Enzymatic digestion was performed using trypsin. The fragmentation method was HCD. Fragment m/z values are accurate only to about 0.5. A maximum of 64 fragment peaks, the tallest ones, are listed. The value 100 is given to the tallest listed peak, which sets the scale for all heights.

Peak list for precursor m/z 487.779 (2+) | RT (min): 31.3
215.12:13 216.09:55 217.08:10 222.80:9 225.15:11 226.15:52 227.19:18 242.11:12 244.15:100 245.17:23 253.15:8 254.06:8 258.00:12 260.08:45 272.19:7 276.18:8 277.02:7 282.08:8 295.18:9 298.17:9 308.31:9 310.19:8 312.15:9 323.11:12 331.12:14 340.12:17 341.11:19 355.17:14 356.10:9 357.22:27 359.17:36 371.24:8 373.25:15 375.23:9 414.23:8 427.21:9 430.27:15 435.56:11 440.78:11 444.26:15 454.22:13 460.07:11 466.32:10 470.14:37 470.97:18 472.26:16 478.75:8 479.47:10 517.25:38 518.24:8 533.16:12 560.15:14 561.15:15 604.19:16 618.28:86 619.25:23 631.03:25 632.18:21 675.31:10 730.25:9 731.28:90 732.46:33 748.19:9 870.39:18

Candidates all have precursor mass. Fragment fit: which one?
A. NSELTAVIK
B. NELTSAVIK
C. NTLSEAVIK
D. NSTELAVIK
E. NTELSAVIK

Select B (NELTSAVIK).

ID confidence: 99%
Identified fragments:
mz,ion
216.09,a2
242.11,y2-18
244.15,b2
260.08,y2
310.19,y6^2+
340.12,b3-17
357.22,b3 or y7-18^2+
359.17,y3
430.27,y4
478.75,precursor-18^2+
517.25,y5
518.24,y5 iso1
618.28,y6
619.25,y6 iso1
731.28,y7
732.46,y7 iso1